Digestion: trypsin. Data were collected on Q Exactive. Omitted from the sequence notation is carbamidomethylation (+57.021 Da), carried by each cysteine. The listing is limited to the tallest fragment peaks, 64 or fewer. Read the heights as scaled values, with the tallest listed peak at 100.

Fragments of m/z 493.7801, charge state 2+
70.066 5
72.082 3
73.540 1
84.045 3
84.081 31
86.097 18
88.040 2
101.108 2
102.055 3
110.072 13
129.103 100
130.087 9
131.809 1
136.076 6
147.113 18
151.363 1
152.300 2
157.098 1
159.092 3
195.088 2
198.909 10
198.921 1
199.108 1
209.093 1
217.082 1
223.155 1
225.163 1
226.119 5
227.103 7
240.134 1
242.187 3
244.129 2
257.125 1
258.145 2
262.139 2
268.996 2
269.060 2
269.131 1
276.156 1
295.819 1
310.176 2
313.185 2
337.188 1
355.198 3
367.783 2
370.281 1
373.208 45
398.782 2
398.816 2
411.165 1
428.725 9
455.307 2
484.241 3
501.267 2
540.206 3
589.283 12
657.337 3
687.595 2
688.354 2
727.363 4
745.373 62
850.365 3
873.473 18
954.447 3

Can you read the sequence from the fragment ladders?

Converting the precursor at m/z 493.7801 (2+) to neutral mass gives 985.546 Da.

For the y series, read from the C-terminus and start from water plus a proton (19.018):
y1 147.113: +128.095 = K
y2 276.156: +129.043 = E
y3 373.208: +97.052 = P
y5 589.283: +216.075 = perhaps D + T, or E + S (order unknown)
y6 688.354: +99.071 = V
y7 745.373: +57.019 = G
y8 873.473: +128.100 = K
Taking the last y ion from MH+ leaves 113.08 = L/I

The steps fix LKGV[216.075]PEK, where a mass stands for residues that they leave open. Each L may be isoleucine.

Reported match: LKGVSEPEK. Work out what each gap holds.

216.075 Da is SE, whose residues add up to 216.075.
Whole peptide: calculated 985.544 Da, measured 985.546.

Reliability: 99%
Peak labels:
mz,ion
129.10,y1-H2O
745.37,y7
373.21,y3
84.08,immonium K-NH3
147.11,y1
873.47,y8
86.10,immonium L/I
589.28,y5
130.09,y1-NH3
428.73,y8-NH3++
227.10,int(EP)
226.12,int(GVS-H2O)
70.07,immonium P
727.36,y7-H2O
242.19,b2
484.24,y4-H2O
72.08,immonium V
355.20,y3-H2O
102.06,immonium E
84.05,immonium E-H2O
688.35,y6
244.13,int(GVS)
101.11,immonium K
258.15,y2-H2O
209.09,int(EP-H2O)
199.11,int(EP-CO)
157.10,int(GV)
217.08,int(SE)
225.16,b2-NH3
276.16,y2